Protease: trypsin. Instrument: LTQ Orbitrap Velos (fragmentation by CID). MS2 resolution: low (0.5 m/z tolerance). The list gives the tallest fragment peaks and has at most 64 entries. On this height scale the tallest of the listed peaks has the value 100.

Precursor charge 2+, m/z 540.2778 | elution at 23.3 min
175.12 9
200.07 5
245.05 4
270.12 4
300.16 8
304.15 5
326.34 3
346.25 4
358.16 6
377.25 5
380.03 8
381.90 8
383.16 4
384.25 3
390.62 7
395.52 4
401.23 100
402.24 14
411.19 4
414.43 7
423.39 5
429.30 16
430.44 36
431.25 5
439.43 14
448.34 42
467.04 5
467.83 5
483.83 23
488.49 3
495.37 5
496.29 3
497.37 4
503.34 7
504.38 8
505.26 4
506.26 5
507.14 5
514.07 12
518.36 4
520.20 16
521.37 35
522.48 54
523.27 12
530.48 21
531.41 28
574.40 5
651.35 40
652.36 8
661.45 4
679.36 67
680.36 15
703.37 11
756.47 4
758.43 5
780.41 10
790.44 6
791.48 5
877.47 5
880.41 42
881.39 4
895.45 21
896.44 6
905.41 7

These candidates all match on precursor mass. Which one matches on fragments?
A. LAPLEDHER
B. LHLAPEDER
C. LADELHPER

C - LADELHPER. Looking at matched b and y ions, we get 7 for A, 5 for B and 15 for C.

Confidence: 99%
Peak assignments: y(1) 175.12, y(2) 304.15, y(3) 401.23, y(5) 651.35, y(5)++ 326.34, y(6) 780.41, y(7) 895.45, y(7)++ 448.34, y(8)++ 483.83, b(3) 300.16, b(4) 429.30, b(6) 679.36, b(8) 905.41, y(3)-H2O 383.16, y(4)-H2O 520.20, y(6)-H2O++ 381.90, y(7)-H2O++ 439.43, b(4)-H2O 411.19, b(7)-H2O 758.43, precursor-H2O++ 531.41, y(3) isotope 402.24, y(5) isotope 652.36, b(6) isotope 680.36, y(7) isotope 896.44